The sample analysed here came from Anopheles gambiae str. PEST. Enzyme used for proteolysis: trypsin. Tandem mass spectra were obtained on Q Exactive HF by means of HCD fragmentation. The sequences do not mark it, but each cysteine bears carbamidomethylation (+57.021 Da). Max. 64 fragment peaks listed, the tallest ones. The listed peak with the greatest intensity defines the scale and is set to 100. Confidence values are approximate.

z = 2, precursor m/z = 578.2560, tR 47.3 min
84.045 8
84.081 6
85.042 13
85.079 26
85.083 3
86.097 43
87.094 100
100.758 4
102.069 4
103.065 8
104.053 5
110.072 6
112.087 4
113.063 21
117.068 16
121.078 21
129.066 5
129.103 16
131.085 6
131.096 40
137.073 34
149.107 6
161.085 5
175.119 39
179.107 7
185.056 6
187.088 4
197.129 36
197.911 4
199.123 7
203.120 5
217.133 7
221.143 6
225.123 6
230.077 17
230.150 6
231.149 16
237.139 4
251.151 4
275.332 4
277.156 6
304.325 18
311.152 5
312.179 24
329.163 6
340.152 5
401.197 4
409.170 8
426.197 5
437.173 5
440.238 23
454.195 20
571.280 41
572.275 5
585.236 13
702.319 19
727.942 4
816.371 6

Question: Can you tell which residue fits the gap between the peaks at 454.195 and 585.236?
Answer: The observed gap, 131.041, agrees with the residue mass of methionine (M), 131.040.

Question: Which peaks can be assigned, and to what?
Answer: 84.045 is a1 | 86.097 is L/I immonium | 104.053 is M immonium | 110.072 is H immonium | 112.087 is R-NH3 immonium | 175.119 is y1 | 197.129 is a2 | 225.123 is b2 | 312.179 is y2 | 340.152 is b3 | 426.197 is a4 | 437.173 is b4-NH3 | 440.238 is y3 | 454.195 is b4 | 571.280 is y4 | 585.236 is b5 | 702.319 is y5 | 816.371 is y6

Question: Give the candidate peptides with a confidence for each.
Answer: (pyro)-QIDNMMQHR
ID confidence: confident

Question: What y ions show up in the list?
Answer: y1, y2, y3, y4, y5 and y6.

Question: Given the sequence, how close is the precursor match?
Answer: By calculation the m/z is 578.2553, which means an error of +1.2 ppm.

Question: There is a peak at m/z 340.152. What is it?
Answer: For m/z 340.152, the assignment is b3: the first 3 residues (QID), charge 1+.